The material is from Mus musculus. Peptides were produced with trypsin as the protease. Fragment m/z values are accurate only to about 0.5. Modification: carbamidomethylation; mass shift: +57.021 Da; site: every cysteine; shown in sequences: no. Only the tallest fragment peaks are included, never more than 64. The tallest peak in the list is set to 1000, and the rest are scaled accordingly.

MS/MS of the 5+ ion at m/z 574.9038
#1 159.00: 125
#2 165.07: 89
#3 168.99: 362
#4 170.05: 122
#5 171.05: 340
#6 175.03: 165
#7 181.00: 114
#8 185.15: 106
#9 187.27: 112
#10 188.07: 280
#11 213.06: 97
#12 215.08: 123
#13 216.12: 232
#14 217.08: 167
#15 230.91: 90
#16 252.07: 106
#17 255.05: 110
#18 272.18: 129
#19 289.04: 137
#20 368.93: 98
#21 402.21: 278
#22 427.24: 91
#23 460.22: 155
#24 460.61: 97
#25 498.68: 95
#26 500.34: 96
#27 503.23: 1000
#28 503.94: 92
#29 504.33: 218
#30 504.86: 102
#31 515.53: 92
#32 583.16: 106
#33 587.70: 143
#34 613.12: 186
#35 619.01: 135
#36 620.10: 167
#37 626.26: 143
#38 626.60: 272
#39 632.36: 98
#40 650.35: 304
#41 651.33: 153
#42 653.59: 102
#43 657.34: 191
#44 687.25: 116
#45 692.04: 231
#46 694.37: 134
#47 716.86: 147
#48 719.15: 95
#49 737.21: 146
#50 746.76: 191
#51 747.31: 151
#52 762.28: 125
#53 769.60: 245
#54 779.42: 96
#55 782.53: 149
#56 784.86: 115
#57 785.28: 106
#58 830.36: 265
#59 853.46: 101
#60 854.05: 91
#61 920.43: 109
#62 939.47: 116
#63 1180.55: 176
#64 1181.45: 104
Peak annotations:
ion	m/z
y4	503.23
y5	650.35
a2	188.07
y3	402.21
b2	216.12
y11	1180.55
y1	175.03
y5 M+1	651.33
b6-H2O or b18^3+	626.26
y2	289.04
y11 M+1	1181.45
y5-H2O	632.36
y6	779.42
Candidate peptides:
1) NTPAFLAERLHQALKGAGTDEFTLNR (high, 99%)
Modifications: none
Chemical formula: C126H200N38O39
Calculated monoisotopic mass: 2869.4835 Da
Precursor error: -0.3 ppm
Matched intensity: 30%
Cleavages seen: 8 of 25
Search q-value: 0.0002
Source protein: Annexin A3 (Anxa3, O35639)
Position in protein: 249-274